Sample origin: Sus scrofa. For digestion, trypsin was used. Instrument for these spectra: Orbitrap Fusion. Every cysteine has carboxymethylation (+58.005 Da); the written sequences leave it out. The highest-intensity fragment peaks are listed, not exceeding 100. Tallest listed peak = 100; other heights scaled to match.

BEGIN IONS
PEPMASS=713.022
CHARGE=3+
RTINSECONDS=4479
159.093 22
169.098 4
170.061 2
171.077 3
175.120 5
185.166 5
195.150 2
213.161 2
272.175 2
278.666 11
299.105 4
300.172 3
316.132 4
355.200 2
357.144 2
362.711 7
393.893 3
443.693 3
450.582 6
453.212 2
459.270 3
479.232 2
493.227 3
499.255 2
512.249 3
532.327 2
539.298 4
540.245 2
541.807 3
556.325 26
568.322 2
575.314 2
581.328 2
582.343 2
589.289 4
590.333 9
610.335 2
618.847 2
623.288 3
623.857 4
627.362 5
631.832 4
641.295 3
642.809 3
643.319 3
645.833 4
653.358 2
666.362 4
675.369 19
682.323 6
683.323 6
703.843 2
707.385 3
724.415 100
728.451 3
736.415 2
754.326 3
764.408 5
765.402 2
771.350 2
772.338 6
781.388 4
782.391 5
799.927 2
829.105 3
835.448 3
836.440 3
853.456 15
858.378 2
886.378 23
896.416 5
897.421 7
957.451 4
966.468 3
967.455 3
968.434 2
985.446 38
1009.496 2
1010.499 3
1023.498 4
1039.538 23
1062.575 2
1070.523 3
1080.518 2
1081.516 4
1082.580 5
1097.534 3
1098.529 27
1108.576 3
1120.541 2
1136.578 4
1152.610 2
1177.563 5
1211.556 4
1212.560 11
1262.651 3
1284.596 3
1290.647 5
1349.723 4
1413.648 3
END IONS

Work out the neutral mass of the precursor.
Neutral mass = 3 × (m/z − 1.00728) = 2136.044 Da.

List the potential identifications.
DVTHSTMNVLWEPAPGQVR (0.99)

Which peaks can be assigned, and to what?
159.093 imm. W; 169.098 int. PA; 175.120 y1; 272.175 int. LW-CO; 278.666 y5^2; 300.172 int. LW; 316.132 int. WE; 362.711 y7^2; 443.693 b8^2; 453.212 b4; 459.270 y4; 493.227 b9^2; 512.249 a5; 539.298 y5-NH3; 540.245 b5; 556.325 y5; 610.335 y6-NH3; 623.288 b6-H2O; 627.362 y6; 641.295 b6; 642.809 b11^2; 707.385 y7-NH3; 724.415 y7; 754.326 b7-H2O; 772.338 b7; 835.448 y8-H2O; 853.456 y8; 858.378 a8; 886.378 b8; 957.451 a9; 985.446 b9; 1039.538 y9; 1080.518 b10-H2O; 1098.529 b10; 1413.648 b12
Likely interfering peptide: LVDSLDVGFDTSR (2+), giving 213.161 b2; 682.323 y6; 781.388 y7; 896.416 y8; 1009.496 y9; 1211.556 y11